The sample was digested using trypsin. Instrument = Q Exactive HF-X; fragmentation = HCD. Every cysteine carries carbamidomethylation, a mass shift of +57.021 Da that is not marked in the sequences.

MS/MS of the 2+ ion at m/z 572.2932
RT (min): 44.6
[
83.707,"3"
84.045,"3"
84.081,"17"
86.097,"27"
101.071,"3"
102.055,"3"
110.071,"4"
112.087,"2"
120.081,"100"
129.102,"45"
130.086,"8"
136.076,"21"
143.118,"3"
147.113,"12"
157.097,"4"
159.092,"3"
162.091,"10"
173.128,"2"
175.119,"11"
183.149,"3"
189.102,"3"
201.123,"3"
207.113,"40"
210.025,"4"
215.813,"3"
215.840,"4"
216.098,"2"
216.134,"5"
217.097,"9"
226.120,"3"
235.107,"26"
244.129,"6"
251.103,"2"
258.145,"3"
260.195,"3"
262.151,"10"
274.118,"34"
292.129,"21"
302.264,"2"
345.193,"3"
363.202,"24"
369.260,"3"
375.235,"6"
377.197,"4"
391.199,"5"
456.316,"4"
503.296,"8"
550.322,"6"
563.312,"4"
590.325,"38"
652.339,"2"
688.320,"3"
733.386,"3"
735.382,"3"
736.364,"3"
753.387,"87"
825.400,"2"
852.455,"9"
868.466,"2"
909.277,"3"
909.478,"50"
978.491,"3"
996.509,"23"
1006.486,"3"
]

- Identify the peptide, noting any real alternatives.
  FSGVYSQISR
Confidence in the match: confident

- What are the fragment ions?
  84.045 (Imm-Q-NH3); 86.097 (Imm-L/I); 101.071 (Imm-Q); 112.087 (Imm-R-NH3); 120.081 (Imm-F); 129.102 (GV-CO internal); 136.076 (Imm-Y); 157.097 (GV internal); 173.128 (IS-CO internal); 175.119 (y1); 201.123 (IS internal); 207.113 (a2); 216.098 (SQ internal); 217.097 (b2-H2O); 226.120 (SGV-H2O internal); 235.107 (b2); 244.129 (SGV internal); 251.103 (YS internal); 262.151 (y2); 274.118 (b3-H2O); 292.129 (b3); 363.202 (a4); 375.235 (y3); 377.197 (y6^2+); 391.199 (b4); 503.296 (y4); 590.325 (y5); 735.382 (y6-H2O); 736.364 (y6-NH3); 753.387 (y6); 852.455 (y7); 909.478 (y8); 978.491 (y9-H2O); 996.509 (y9)

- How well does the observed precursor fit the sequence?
  A theoretical m/z of 572.2933 puts the error at -0.2 ppm.

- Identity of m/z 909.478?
  It is y8 at m/z 909.478: the last 8 residues (GVYSQISR), charge 1+.

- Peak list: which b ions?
  b2, b3 and b4.

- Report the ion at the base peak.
  What appears at m/z 120.081 is Imm-F, namely the immonium ion of phenylalanine.